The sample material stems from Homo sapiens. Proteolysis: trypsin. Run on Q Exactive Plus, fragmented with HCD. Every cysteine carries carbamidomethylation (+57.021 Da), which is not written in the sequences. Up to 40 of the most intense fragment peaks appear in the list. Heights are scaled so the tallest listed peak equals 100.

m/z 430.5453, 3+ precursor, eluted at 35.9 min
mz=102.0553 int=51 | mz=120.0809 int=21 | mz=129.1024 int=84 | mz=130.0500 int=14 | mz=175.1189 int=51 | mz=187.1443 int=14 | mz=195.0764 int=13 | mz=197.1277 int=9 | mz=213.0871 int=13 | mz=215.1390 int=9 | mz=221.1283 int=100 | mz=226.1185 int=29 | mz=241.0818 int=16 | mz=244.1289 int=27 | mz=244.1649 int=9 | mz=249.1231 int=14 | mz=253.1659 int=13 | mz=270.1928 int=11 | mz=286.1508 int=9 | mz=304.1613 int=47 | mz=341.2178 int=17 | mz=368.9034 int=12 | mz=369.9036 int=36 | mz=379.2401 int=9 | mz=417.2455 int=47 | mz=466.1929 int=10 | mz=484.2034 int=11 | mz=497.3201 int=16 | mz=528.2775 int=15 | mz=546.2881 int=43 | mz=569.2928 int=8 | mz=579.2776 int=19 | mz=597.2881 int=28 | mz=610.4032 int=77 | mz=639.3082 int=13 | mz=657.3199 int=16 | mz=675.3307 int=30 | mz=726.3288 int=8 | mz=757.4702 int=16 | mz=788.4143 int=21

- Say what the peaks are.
  - a1, 102.0553
- y1, 175.1189
- b2-H2O, 241.0818
- y2-H2O, 286.1508
- y2, 304.1613
- y3, 417.2455
- b4-H2O, 484.2034
- y4-H2O, 528.2775
- y4, 546.2881
- b5-H2O, 597.2881
- y5-H2O, 657.3199
- y5, 675.3307
- b6-H2O, 726.3288
- y6, 788.4143

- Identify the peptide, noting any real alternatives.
  EEDKIEEIER
Conf.: very strong

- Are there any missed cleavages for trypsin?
  1 (after K4).